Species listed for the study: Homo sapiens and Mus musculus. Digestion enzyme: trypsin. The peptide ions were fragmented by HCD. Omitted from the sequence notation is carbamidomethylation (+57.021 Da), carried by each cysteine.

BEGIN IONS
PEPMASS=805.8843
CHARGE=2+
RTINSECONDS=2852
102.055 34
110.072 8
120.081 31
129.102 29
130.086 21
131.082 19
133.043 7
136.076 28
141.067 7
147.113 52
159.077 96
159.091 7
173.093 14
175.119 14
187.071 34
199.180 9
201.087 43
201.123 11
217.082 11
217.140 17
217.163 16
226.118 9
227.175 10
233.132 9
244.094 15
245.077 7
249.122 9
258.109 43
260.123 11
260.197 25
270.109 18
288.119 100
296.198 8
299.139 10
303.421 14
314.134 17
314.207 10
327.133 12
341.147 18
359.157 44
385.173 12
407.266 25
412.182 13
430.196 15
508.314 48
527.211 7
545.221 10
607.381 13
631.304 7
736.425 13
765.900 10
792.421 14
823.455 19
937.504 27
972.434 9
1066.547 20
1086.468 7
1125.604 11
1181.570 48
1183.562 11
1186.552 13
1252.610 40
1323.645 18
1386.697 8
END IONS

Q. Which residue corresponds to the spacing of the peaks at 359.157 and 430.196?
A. The peaks are 71.039 apart, matching alanine (A) with residue mass 71.037.

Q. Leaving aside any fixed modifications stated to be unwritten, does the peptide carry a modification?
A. No modifications to list.

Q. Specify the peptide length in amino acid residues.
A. It contains 15 residues.

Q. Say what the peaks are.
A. 288.119 (b3), 159.077 (b2), 147.113 (y1), 1181.570 (y10), 508.314 (y4), 359.157 (b4), 258.109 (int GEA), 201.087 (int EA), 1252.610 (y11), 187.071 (int GE), 102.055 (imm(E)), 120.081 (imm(F)), 129.102 (y1-H2O), 937.504 (y8), 407.266 (y3), 260.197 (y2), 130.086 (y1-NH3), 1066.547 (y9), 131.082 (a2), 823.455 (y7), 341.147 (b4-H2O), 1323.645 (y12), 270.109 (b3-H2O), 244.094 (int EN), 430.196 (b5), 173.093 (int EA-CO), 607.381 (y5), 412.182 (b5-H2O), 736.425 (y6), 201.123 (int VT), 260.123 (a3), 217.082 (int SE), 545.221 (b6), 249.122 (int TF), 245.077 (int DE), 141.067 (b2-H2O), 527.211 (b6-H2O)

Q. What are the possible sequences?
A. TGEAADENSEVTFIK
Certainty: very strong, 99%

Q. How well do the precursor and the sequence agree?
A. Calculation gives m/z 805.8808, hence an error of +4.3 ppm.

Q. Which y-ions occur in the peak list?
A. y1, y2, y3, y4, y5, y6, y7, y8, y9, y10, y11 and y12.

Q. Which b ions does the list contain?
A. b2, b3, b4, b5 and b6.

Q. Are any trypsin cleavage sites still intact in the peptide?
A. None were missed.